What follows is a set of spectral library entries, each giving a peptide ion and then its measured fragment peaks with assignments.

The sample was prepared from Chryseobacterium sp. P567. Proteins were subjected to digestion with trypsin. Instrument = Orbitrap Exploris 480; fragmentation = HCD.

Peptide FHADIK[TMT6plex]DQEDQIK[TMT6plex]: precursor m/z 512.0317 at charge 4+
110.071 (3638) immonium H
120.080 (529) immonium F
133.061 (671)
136.076 (750)
166.061 (706)
197.129 (434)
202.078 (7959)
212.118 (331)
223.155 (394)
227.066 (563)
230.170 (2769) whole tag
241.081 (309)
244.092 (678) int DQ
248.181 (475)
257.140 (695) a(2)
257.171 (341)
268.108 (1161)
278.647 (385)
283.187 (406)
285.135 (3394) b(2)
285.682 (651)
300.208 (501)
319.224 (309)
330.272 (394)
332.721 (634)
333.222 (713)
356.172 (803) b(3)
376.276 (10000) y(1)
386.261 (336)
397.739 (483)
428.306 (528)
433.263 (407)
433.297 (394)
447.314 (378)
455.252 (431)
462.272 (488) b(6)-H2O²⁺
471.199 (929) b(4)
471.274 (1454) b(6)²⁺
473.293 (356) int K[TMT6plex]D
479.783 (327)
489.360 (3120) y(2)
505.971 (393)
528.788 (1185) b(7)²⁺
537.301 (829)
544.365 (402)
565.366 (876)
570.357 (648)
583.808 (370) b(8)-H2O²⁺
584.283 (368) b(5)
592.818 (731) b(8)²⁺
600.391 (1149) y(3)-NH3
617.420 (442) y(3)
641.316 (356)
657.339 (641) b(9)²⁺
657.414 (548) int ADIK[TMT6plex]
688.396 (486)
688.897 (490)
701.400 (382) int DIK[TMT6plex]D
705.849 (304) b(10)-H2O²⁺
714.851 (884) b(10)²⁺
732.444 (487) y(4)
772.440 (871)
778.880 (338) b(11)²⁺
1144.564 (565)
Posterior probability: 99%

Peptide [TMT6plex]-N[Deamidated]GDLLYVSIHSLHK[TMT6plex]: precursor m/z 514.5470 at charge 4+
110.071 (5029) immonium H
120.081 (2871)
136.076 (7549) immonium Y
171.076 (1461)
175.119 (2172)
186.644 (848)
202.078 (10000)
230.170 (3975) whole tag
235.144 (938)
257.171 (762) y(2)²⁺
260.178 (3662)
287.192 (1553)
317.194 (1523)
338.183 (746) int SIH
345.197 (1249) b(1)
372.281 (2407)
376.275 (5420) y(1)
394.833 (1034)
400.275 (6611)
425.261 (1033)
425.759 (2313) y(5)²⁺
428.224 (1210)
438.203 (1022)
457.237 (1285)
458.281 (859)
470.878 (904)
476.216 (1680)
476.551 (2012)
478.183 (801)
482.303 (800) y(6)²⁺
489.359 (1519)
508.919 (1062)
510.006 (808)
510.256 (861)
517.244 (5093) b(3)
525.815 (2722) y(7)²⁺
543.248 (1205)
547.344 (3264)
554.304 (1709)
570.615 (1332)
570.953 (1783)
575.352 (1488) y(8)²⁺
583.235 (769)
588.428 (801)
600.261 (1421)
626.418 (1184) y(3)
628.387 (3909)
630.330 (4941) b(4)
656.802 (819)
656.881 (1416) y(9)²⁺
657.318 (875)
667.388 (2166)
670.361 (780)
705.312 (898)
713.449 (2450) y(4)
713.824 (766)
742.427 (1199)
743.415 (3945) b(5)
771.835 (817)
775.453 (2913)
784.405 (1678)
850.506 (1039) y(5)
881.486 (1847)
906.476 (872) b(6)
Posterior probability: 99%

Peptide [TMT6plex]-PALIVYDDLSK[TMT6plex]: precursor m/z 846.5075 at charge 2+
120.081 (777)
136.076 (7063) immonium Y
159.076 (697)
159.092 (1286)
171.076 (686)
176.160 (610)
186.087 (764)
187.071 (869)
202.078 (4880)
230.170 (9146) whole tag
247.075 (1696)
250.082 (600)
267.109 (1065)
268.093 (754)
273.213 (592)
301.208 (968)
318.111 (647)
360.159 (696)
370.265 (997) a(2)
376.276 (3429) y(1)
398.260 (3924) b(2)
463.307 (1462) y(2)
483.349 (1239) a(3)
501.255 (630)
511.344 (5867) b(3)
572.325 (1618)
576.391 (3596) y(3)
608.322 (800)
624.428 (5229) b(4)
687.410 (714)
691.420 (2853) y(4)
723.351 (8156)
723.493 (2758) b(5)
806.446 (1013) y(5)
858.420 (647)
874.444 (1423)
886.414 (8443)
886.558 (615) b(6)
887.416 (10000)
969.509 (3327) y(6)
971.502 (657)
972.508 (686)
999.499 (2918)
1000.501 (3893)
1001.488 (3258)
1001.610 (684)
1005.528 (744)
1068.577 (3294) y(7)
1116.613 (2217) b(8)
1119.610 (888)
1120.613 (1021)
1131.541 (885)
1132.546 (1252)
1181.661 (2375) y(8)
1229.704 (771) b(9)
1246.569 (1552)
1247.570 (2999)
1294.750 (1075) y(9)
1318.607 (748)
1365.781 (660) y(10)
1462.833 (1617)
1533.867 (1384)
1534.870 (3811)
1537.866 (1360)
Posterior probability: 90%

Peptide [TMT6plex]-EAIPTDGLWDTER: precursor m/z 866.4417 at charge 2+
112.087 (250) immonium R-NH3
116.070 (277)
132.285 (333)
158.092 (345) y(1)-NH3
159.092 (1490) immonium W
173.149 (469)
175.119 (3762) y(1)
186.153 (280)
202.078 (1045)
230.170 (2980) whole tag
231.098 (266) int TE
269.124 (267)
287.134 (267) y(2)-NH3
304.162 (393) y(2)
314.135 (367) int PTD
331.218 (1652) a(1)
359.213 (3916) b(1)
361.183 (369)
371.155 (328) int PTDG
376.276 (303)
388.182 (402) y(3)-NH3
402.255 (1581) a(2)
405.209 (4479) y(3)
430.250 (10000) b(2)
456.244 (271)
484.239 (285) int PTDGL
503.209 (352) y(4)-NH3
515.339 (2195) a(3)
520.236 (482) y(4)
543.334 (8200) b(3)
583.327 (367)
706.313 (300) y(5)
785.345 (453)
844.928 (764)
856.459 (2171) b(6)
857.936 (1102) precursor-NH3²⁺
874.489 (257)
876.419 (5757) y(7)
913.481 (856) b(7)
991.445 (290) y(8)
999.572 (267)
1026.566 (779) b(8)
1027.568 (939) b(8) 13C
1092.495 (288) y(9)
1093.499 (334) y(9) 13C
1145.518 (256)
1146.526 (354)
1171.540 (299) y(10)-H2O
1172.535 (550)
1189.548 (4328) y(10)
1190.551 (7316)
1302.634 (440) y(11)
1303.635 (1035)
1327.673 (355) b(10)
1328.675 (797)
1373.670 (583) y(12)
1374.672 (1802)
1503.713 (667)
1558.754 (395)
1560.739 (505)
1575.750 (479)
1576.755 (1448)
1577.758 (2035)
1578.758 (3688)
Posterior probability: 99%